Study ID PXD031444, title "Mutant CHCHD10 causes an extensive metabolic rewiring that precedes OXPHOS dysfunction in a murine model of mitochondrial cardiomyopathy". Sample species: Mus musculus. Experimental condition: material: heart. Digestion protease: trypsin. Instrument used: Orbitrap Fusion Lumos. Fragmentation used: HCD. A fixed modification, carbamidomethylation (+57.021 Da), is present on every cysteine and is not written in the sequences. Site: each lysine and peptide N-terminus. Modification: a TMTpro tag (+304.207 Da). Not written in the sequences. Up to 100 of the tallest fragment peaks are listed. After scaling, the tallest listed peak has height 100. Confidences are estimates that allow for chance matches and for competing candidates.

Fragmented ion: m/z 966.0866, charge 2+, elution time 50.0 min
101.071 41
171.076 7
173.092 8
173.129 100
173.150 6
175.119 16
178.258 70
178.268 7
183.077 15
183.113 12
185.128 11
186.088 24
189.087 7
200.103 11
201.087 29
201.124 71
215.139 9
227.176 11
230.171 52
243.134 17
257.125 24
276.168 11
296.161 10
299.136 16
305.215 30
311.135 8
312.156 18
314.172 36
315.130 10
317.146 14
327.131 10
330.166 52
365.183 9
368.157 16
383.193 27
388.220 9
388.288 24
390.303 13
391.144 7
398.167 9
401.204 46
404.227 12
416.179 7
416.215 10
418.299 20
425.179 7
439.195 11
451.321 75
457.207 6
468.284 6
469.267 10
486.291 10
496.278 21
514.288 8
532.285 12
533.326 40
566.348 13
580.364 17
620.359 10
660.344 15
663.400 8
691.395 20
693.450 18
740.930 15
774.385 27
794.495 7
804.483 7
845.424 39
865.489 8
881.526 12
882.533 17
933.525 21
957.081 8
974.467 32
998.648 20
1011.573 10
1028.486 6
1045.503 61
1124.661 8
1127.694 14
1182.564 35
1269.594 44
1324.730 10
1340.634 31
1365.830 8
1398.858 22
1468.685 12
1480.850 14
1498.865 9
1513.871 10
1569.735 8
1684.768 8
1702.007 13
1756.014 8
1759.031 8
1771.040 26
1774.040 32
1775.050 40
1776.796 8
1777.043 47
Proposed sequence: LDSALEKDK (0.99)
Modifications: only the fixed ones; Formula: C67[13C]21H150N14[15N]6O26; Calculated mass: 1930.1557 Da; Cleavages seen: 8 of 8; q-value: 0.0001; Species: Mus musculus; Precursor neutral mass: 1930.159 Da
Fragment ions:
305.215: whole tag
390.303: a1
418.299: b1
451.321: y1
533.326: b2
566.348: y2
620.359: b3
663.400: a4
691.395: b4
740.930: b8^2
804.483: b5
933.525: b6
957.081: parent-18^2
998.648: y3
1127.694: y4
1365.830: b7
1398.858: y7
1480.850: b8
1513.871: y8